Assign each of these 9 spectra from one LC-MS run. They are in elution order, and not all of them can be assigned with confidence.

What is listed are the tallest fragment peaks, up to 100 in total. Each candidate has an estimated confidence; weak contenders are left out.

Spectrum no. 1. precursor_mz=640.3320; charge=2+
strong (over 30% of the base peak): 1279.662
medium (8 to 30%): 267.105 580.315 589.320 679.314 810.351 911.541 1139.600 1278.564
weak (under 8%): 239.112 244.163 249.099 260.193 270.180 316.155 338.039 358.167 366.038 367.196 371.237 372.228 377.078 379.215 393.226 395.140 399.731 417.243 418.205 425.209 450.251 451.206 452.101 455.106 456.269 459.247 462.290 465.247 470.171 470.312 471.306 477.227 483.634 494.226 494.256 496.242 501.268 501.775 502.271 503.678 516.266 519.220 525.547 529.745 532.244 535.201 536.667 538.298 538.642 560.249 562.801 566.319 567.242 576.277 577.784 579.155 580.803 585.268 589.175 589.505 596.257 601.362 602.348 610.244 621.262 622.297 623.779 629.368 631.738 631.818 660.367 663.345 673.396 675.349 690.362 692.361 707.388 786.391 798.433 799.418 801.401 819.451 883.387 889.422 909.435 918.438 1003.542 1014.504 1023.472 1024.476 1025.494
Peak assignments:
* 418.205 = y3
* 622.297 = y5
* 679.314 = y6
* 810.351 = y7
* 909.435 = y8
* 1023.472 = y9
* 576.277 = y10(2+)
* 371.237 = b3
* 470.312 = b4
* 631.818 = prec-17(2+)
* 1279.662 = prec
* 1024.476 = y9+i
Peptide matches: {"KKNVMGGFNER": "very likely"}
Explained intensity: 38%; Protein match: TonB-dependent receptor (CCNA_02048, A0A0H3C9P0); Residues: 225-235

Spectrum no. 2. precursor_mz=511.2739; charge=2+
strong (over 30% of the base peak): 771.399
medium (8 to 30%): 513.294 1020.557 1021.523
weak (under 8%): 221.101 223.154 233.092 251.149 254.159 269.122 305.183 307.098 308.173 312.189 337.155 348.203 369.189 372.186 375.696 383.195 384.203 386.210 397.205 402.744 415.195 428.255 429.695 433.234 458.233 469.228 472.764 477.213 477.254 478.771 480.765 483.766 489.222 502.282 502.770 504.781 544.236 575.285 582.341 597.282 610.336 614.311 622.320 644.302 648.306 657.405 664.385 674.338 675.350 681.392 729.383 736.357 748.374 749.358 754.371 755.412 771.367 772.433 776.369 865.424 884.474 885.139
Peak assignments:
* 674.338 = y5
* 771.399 = y6
* 386.210 = y6(2+)
* 884.474 = y7
* 251.149 = b2
* 348.203 = b3
* 415.195 = y3-17
* 544.236 = y4-17
* 754.371 = y6-17
* 223.154 = a2
* 502.770 = prec-17(2+)
* 469.228 = internal-PIEE
* 597.282 = internal-PIEEQ
Peptide matches: {"HLPIEEQR": "very likely"}
Explained intensity: 50%; Protein match: Probable oxidoreductase (CCNA_00403, A0A0H3C6R5); Residues: 231-238

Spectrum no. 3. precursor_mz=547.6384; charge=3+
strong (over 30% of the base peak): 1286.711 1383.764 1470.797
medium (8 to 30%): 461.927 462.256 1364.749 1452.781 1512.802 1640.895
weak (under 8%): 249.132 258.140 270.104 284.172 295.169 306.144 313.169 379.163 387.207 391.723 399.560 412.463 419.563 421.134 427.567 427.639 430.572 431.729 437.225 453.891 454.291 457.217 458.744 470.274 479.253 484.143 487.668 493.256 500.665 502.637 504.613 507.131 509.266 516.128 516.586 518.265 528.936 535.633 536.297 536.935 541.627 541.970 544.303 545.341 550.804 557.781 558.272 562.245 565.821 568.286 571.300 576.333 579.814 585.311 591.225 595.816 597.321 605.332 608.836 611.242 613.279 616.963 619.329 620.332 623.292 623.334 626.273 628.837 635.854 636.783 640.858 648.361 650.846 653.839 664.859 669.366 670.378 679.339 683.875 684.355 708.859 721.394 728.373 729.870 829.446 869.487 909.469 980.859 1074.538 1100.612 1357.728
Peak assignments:
* 284.172 = y2
* 669.366 = y6
* 391.723 = y7(2+)
* 1286.711 = y11
* 1383.764 = y12
* 461.927 = y12(3+)
* 1470.797 = y13
* 258.140 = b3
* 648.361 = b6
* 1357.728 = b13
* 683.875 = y12-17(2+)
* 1452.781 = y13-18
* 728.373 = b7-17
* 585.311 = b11-18(2+)
* 670.378 = b13-18(2+)
* 541.627 = prec-18(3+)
* 541.970 = prec-17(3+)
* 1640.895 = prec
Peptide matches: {"GISPHRPNLNTGLHK": "very likely"}
Explained intensity: 53%; Protein match: Uncharacterized protein (CCNA_00906, A0A0H3C6S5); Residues: 70-84

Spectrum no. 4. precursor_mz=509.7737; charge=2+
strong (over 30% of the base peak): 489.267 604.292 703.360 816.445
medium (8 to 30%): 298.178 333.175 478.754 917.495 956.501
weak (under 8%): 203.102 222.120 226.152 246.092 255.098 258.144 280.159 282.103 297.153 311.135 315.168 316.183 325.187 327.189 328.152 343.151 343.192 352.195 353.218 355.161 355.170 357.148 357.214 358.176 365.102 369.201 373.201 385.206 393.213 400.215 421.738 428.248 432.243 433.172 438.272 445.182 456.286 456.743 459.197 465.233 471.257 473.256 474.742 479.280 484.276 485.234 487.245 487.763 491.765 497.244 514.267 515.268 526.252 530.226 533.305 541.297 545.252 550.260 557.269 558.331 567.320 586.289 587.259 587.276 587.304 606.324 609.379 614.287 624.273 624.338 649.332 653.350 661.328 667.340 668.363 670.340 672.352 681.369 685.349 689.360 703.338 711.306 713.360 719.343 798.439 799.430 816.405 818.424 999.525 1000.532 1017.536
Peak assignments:
* 917.495 = y8
* 373.201 = b4
* 258.144 = y2-18
Peptide matches: {"TASLEQIEK": "very likely"}
Explained intensity: 3%; Protein match: Cbb3-type cytochrome c oxidase subunit (ccoP, A0A0H3C806); Residues: 93-101

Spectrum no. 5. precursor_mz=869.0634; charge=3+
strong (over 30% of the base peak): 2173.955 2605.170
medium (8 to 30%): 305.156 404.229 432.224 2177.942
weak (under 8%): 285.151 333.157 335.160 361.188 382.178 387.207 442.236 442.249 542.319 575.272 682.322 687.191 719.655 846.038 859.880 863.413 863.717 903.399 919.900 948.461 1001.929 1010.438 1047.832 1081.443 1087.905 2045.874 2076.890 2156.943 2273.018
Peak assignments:
* 442.236 = y4
* 575.272 = y11(2+)
* 1010.438 = y19(2+)
* 2076.890 = y20
* 2173.955 = y21
* 2273.018 = y22
* 333.157 = b4
* 432.224 = b5
* 1001.929 = y19-17(2+)
* 2156.943 = y21-17
* 404.229 = a5
* 2605.170 = prec
* 361.188 = internal-GGFV
Peptide matches: {"AGGFVPGGASLHNC[Carbamidomethyl]MSDHGPDVASHK": "toss-up"}

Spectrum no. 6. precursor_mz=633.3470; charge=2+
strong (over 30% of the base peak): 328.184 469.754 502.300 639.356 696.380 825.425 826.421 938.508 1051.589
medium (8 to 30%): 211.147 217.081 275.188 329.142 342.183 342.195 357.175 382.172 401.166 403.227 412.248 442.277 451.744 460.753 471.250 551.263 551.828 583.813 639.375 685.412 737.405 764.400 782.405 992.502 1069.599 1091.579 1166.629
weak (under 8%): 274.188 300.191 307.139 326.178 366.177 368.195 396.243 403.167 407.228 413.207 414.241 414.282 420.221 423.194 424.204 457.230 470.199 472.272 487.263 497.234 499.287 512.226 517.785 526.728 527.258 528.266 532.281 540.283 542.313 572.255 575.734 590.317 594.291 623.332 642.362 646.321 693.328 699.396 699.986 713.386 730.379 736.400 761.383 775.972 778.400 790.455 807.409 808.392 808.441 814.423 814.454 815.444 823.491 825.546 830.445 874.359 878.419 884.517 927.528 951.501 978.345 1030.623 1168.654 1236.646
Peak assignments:
* 274.188 = y2
* 403.227 = y3
* 502.300 = y4
* 639.356 = y5
* 696.380 = y6
* 825.425 = y7
* 413.207 = y7(2+)
* 938.508 = y8
* 469.754 = y8(2+)
* 1051.589 = y9
* 1166.629 = y10
* 583.813 = y10(2+)
* 328.184 = b3
* 764.400 = b7
* 992.502 = b9
* 1091.579 = b10
* 807.409 = y7-18
* 808.392 = y7-17
* 460.753 = y8-18(2+)
* 517.785 = y9-17(2+)
* 300.191 = a3
* 736.400 = a7
* 366.177 = internal-HVE
Peptide matches: {"VDLLEGHVEVR": "near certain"}
Explained intensity: 53%; Protein match: FecR family protein (CCNA_00595, A0A0H3C798); Residues: 206-216

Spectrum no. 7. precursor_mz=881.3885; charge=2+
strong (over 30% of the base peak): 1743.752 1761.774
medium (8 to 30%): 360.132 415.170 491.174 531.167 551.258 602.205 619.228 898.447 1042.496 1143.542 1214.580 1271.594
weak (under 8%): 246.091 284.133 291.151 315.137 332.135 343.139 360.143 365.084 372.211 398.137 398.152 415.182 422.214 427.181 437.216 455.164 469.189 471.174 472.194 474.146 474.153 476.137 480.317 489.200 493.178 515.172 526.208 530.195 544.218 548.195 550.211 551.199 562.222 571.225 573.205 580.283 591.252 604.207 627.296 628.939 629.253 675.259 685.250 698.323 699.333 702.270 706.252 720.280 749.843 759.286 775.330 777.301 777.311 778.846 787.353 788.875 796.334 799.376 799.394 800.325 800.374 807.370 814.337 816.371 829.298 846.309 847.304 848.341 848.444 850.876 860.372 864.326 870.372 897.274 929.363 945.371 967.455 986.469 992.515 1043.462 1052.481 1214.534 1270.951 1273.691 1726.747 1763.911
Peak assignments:
* 437.216 = y3
* 551.258 = y4
* 698.323 = y5
* 799.376 = y6
* 898.447 = y7
* 1042.496 = y9
* 1143.542 = y10
* 1214.580 = y11
* 1271.594 = y12
* 787.353 = y15(2+)
* 246.091 = b3
* 360.132 = b4
* 491.174 = b5
* 548.195 = b6
* 619.228 = b7
* 720.280 = b8
* 777.301 = b9
* 864.326 = b10
* 967.455 = y8-18
* 627.296 = y12-18(2+)
* 749.843 = y14-18(2+)
* 778.846 = y15-17(2+)
* 807.370 = y16-17(2+)
* 474.146 = b5-17
* 530.195 = b6-18
* 531.167 = b6-17
* 602.205 = b7-17
* 702.270 = b8-18
* 759.286 = b9-18
* 846.309 = b10-18
* 847.304 = b10-17
* 1761.774 = prec
Peptide matches: {"MGGNMGATGSVTFNFDR": "near certain"}
Explained intensity: 58%; Protein match: Probable transcriptional regulatory protein CCNA_03352 (CCNA_03352, B8H462); Residues: 119-135

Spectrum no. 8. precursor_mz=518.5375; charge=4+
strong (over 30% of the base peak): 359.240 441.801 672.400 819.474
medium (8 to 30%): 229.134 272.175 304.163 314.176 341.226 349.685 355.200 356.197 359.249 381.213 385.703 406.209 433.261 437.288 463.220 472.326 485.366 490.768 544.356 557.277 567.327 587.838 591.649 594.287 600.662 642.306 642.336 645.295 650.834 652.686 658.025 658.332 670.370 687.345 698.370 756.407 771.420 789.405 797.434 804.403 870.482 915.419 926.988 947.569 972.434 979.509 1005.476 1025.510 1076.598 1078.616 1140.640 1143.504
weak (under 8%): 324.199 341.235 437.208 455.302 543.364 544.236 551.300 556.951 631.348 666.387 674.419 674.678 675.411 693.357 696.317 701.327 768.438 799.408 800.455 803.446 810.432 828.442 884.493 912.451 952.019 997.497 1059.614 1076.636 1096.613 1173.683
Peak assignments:
* 359.240 = y3
* 472.326 = y4
* 543.364 = y5
* 672.400 = y6
* 819.474 = y7
* 947.569 = y8
* 1076.598 = y9
* 1173.683 = y10
* 658.025 = y17(3+)
* 666.387 = b6
* 797.434 = b7
* 455.302 = y4-17
* 355.200 = internal-PEK
Peptide matches: {"VLARPEMTPEKFEAILAR": "near certain"}
Explained intensity: 30%; Protein match: Dephospho-CoA kinase (coaE, P58100); Residues: 141-158

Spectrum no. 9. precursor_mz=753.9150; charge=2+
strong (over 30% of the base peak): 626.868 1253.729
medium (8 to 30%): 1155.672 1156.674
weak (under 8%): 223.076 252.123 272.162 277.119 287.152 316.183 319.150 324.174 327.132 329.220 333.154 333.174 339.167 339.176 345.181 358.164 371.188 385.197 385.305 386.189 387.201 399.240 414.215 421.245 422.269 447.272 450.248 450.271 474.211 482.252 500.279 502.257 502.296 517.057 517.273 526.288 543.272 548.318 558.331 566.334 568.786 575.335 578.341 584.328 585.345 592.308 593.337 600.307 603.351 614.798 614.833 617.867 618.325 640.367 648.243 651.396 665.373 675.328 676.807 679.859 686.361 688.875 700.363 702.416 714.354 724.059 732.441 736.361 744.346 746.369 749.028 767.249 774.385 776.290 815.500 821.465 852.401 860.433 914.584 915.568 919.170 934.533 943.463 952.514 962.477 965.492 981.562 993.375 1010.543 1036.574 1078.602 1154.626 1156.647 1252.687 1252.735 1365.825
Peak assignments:
* 732.441 = y6
* 371.188 = b3
Peptide matches: {"IQEGISFLLIDMK": "toss-up"}

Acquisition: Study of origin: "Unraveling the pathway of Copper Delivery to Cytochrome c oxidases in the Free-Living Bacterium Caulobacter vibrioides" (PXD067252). Source organism: Caulobacter vibrioides NA1000. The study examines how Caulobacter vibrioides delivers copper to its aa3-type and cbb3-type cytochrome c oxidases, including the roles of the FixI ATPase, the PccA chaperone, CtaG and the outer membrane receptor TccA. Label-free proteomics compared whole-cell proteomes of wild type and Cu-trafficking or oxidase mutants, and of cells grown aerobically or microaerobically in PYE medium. Proteolysis: trypsin. The instrument was timsTOF Pro.